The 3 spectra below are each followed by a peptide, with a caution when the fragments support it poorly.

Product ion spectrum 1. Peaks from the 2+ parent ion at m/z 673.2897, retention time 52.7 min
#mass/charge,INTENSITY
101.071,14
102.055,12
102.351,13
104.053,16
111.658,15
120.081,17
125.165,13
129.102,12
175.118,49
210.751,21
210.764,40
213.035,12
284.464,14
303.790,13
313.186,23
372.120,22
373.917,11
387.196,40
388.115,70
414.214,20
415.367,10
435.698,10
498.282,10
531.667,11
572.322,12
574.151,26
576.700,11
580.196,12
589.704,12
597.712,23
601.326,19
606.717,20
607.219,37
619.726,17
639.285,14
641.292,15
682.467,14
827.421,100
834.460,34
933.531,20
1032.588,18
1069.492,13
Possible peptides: {"[-17.0265]-QEM[+15.9949]MPETLPDR": 0.60, "[-17.0265]-QEMM[+15.9949]PETLPDR": 0.35}
Positional isomers that this scan does not fully resolve.
Measured neutral mass: 1344.565 Da
Ion assignments (first sequence): 175.118 = y1 | 387.196 = y3 | 601.326 = y5 | 827.421 = y7 | 414.214 = y7++ | 388.115 = b3 | 641.292 = precursor-CH4SO++ | 101.071 = imm. Q | 102.055 = imm. E | 104.053 = imm. M

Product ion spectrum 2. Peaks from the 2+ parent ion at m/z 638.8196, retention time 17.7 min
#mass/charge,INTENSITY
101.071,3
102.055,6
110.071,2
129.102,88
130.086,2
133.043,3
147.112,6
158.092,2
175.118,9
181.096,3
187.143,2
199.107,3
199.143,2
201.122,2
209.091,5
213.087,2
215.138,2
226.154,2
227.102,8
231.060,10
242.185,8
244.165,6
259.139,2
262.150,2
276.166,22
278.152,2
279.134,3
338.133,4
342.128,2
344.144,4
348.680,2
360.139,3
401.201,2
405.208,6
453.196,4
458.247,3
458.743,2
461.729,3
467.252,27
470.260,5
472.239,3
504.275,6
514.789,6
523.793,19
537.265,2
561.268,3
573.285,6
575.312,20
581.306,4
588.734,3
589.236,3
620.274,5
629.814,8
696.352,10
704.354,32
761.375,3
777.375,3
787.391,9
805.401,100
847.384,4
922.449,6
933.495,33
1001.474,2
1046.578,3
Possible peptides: {"DDIKTEAVETR": 0.99}
PTMs: none
Precursor error: -4.7 ppm
Cleavages seen: 10 of 10
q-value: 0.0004
Measured neutral mass: 1275.625 Da
Ion assignments: 175.118 = y1 | 276.166 = y2 | 405.208 = y3 | 504.275 = y4 | 575.312 = y5 | 704.354 = y6 | 805.401 = y7 | 933.495 = y8 | 467.252 = y8++ | 1046.578 = y9 | 523.793 = y9++ | 581.306 = y10++ | 231.060 = b2 | 344.144 = b3 | 472.239 = b4 | 573.285 = b5 | 1001.474 = b9 | 158.092 = y1-NH3 | 259.139 = y2-NH3 | 787.391 = y7-H2O | 458.247 = y8-H2O++ | 458.743 = y8-NH3++ | 514.789 = y9-H2O++ | 629.814 = precursor-H2O++ | 242.185 = internal-IK | 401.201 = internal-TEAV | 102.055 = imm. E

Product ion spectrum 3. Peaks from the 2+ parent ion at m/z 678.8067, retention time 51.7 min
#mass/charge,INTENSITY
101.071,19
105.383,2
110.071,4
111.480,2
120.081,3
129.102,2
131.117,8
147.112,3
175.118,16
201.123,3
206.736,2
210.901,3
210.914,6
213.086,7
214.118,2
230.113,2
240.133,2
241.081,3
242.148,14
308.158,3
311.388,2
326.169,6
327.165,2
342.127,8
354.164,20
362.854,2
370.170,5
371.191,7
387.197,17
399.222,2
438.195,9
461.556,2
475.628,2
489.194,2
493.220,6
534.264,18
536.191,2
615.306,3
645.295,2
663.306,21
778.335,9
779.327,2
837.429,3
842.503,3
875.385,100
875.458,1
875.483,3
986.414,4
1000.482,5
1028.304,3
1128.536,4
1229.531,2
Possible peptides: {"[-17.0265]-QELQPDEFPDR": 0.99}
PTMs: cyclisation to pyroglutamate on the N-terminus
Precursor error: -0.4 ppm
Cleavages seen: 8 of 10
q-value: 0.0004
Measured neutral mass: 1355.599 Da
Ion assignments: 175.118 = y1 | 387.197 = y3 | 534.264 = y4 | 663.306 = y5 | 778.335 = y6 | 875.385 = y7 | 438.195 = y7++ | 241.081 = b2 | 354.164 = b3 | 370.170 = y3-NH3 | 645.295 = y5-H2O | 986.414 = y8-NH3 | 493.220 = y8-H2O++ | 213.086 = a2 | 326.169 = a3 | 242.148 = internal-LQ | 342.127 = internal-PDE | 371.191 = internal-ELQ | 489.194 = internal-PDEF | 101.071 = imm. Q | 120.081 = imm. F

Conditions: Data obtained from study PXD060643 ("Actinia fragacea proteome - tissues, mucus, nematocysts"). Sample species: Actinia fragacea. Protease: trypsin. Instrument = Q Exactive HF; fragmentation = HCD.